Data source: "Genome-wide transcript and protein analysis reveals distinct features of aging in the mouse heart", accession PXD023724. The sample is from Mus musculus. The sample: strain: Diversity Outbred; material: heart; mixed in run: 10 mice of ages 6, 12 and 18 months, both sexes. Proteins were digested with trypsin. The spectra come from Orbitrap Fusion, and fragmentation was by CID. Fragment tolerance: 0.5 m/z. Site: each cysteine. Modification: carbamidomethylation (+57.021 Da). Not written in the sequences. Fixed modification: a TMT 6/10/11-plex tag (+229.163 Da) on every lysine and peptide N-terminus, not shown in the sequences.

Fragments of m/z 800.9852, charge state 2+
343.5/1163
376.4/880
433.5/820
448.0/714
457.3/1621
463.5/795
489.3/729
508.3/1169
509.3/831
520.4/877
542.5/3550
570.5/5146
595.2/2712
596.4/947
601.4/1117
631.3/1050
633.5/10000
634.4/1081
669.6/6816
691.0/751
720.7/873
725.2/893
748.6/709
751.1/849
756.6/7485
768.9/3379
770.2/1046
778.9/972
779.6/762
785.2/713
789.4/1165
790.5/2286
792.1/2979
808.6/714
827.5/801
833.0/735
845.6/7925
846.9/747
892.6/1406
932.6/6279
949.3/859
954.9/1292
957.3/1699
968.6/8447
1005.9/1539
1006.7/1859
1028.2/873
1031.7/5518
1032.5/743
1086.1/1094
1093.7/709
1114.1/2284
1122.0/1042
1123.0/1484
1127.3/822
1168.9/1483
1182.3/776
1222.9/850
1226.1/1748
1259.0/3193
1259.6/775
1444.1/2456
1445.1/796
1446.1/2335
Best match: LNIVSPDLSGK
Probability: 99%
Mass error: -2.7 ppm
Explained intensity: 60%
Bond coverage: 10 of 10
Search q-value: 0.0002
Protein match: Endoglin (Eng, Q63961)
Organism: Mus musculus
Neutral mass: 1599.956 Da
Order taken from the database: none
Interpreted peaks: 343.5 = b1, 376.4 = y1, 433.5 = y2, 457.3 = b2, 520.4 = y3, 542.5 = a3, 570.5 = b3, 633.5 = y4, 634.4 = y4+i, 669.6 = b4, 748.6 = y5, 756.6 = b5, 792.1 = p-18^2, 827.5 = y6-18, 845.6 = y6, 932.6 = y7, 968.6 = b7, 1031.7 = y8, 1032.5 = y8+i, 1168.9 = b9, 1259.0 = y10